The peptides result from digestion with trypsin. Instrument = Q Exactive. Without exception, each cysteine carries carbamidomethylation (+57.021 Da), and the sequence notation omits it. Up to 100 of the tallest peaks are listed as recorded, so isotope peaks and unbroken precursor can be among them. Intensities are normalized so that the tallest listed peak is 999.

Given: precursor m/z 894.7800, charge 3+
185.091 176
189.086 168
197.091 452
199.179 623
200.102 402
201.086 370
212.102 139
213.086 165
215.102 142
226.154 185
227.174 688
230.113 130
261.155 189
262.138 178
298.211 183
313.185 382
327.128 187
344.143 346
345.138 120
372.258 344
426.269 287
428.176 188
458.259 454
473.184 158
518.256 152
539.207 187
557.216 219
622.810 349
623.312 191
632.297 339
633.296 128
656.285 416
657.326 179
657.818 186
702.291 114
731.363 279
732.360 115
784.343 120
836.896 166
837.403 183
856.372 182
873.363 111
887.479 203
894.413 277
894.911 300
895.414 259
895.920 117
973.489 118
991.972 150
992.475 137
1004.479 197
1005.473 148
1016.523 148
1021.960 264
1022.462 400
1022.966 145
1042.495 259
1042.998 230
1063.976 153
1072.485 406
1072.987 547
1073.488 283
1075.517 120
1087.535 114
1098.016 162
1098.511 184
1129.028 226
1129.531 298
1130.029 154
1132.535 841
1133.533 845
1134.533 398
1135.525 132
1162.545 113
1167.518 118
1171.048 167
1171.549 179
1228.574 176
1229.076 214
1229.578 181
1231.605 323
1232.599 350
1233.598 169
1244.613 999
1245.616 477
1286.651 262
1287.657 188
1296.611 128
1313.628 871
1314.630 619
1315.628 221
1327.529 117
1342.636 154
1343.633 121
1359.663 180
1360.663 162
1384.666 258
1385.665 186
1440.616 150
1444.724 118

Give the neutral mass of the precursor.
The expression (m/z − 1.00728) × 3 evaluates to 2681.318 Da.

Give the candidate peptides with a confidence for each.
{"ILAQLTGTENEQAPENSGKNEPVDK": "99%"}

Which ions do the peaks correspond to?
199.179 → a2
227.174 → b2
262.138 → y2
298.211 → b3
313.185 → internal LAQ
327.128 → internal TEN-H2O
345.138 → internal TEN
426.269 → b4
428.176 → internal PENS
458.259 → y4
973.489 → y9
1021.960 → y19++
1022.462 → y19++ iso1
1022.966 → y19++ iso2
1063.976 → y20-NH3++
1072.485 → y20++
1072.987 → y20++ iso1
1073.488 → y20++ iso2
1087.535 → y10
1129.028 → y21++
1129.531 → y21++ iso1
1130.029 → y21++ iso2
1228.574 → y23++
1229.076 → y23++ iso1
1229.578 → y23++ iso2
1296.611 → y12-NH3
1313.628 → y12
1314.630 → y12 iso1
1315.628 → y12 iso2
1384.666 → y13
1385.665 → y13 iso1

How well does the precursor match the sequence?
The deviation from the calculated m/z of 894.7787 is +1.4 ppm.

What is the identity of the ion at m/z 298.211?
m/z 298.211 is b3: the first 3 residues (ILA), charge 1+.